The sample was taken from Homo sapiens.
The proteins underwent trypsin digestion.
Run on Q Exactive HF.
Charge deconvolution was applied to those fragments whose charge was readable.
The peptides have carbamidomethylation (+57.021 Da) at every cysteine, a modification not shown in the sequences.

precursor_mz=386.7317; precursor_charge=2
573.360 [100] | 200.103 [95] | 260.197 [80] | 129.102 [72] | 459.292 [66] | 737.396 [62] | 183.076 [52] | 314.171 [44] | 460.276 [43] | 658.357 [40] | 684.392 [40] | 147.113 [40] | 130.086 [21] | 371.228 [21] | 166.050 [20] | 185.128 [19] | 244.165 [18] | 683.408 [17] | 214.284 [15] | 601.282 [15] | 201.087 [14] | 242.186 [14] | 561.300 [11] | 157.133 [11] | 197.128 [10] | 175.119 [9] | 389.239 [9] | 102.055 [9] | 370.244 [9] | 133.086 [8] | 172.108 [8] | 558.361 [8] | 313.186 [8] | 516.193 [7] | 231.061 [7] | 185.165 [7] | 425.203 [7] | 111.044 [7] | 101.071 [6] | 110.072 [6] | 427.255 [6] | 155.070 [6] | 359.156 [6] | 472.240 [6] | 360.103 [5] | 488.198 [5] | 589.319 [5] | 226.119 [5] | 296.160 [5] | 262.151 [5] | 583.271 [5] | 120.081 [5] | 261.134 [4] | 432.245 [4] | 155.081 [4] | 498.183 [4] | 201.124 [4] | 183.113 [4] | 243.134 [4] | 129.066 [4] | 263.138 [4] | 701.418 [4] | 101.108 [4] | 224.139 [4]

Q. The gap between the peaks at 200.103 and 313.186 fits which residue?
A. A gap of 113.083 fits leucine or isoleucine (L/I), residue mass 113.084.

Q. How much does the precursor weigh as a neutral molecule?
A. Applying (m/z − 1.00728) × 2 yields 771.449 Da.

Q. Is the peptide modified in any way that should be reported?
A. No modifications to list.

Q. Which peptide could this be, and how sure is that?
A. AQIAELK
Estimated probability: 0.99
Other contenders: none

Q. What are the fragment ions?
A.
* 573.360 = y5
* 200.103 = b2
* 260.197 = y2
* 129.102 = y1-H2O
* 183.076 = b2-NH3
* 314.171 = int. IAE
* 460.276 = y4
* 684.392 = y6-NH3
* 147.113 = y1
* 130.086 = y1-NH3
* 371.228 = y3-H2O
* 185.128 = int. IA
* 683.408 = y6-H2O
* 201.087 = int. AE
* 242.186 = y2-H2O
* 157.133 = int. IA-CO
* 389.239 = y3
* 102.055 = imm E
* 172.108 = a2
* 313.186 = b3
* 101.071 = imm Q
* 427.255 = int. IAEL
* 296.160 = b3-NH3
* 243.134 = int. EL
* 701.418 = y6
* 101.108 = imm K

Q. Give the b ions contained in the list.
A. b2 and b3.

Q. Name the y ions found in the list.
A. y1, y2, y3, y4, y5 and y6.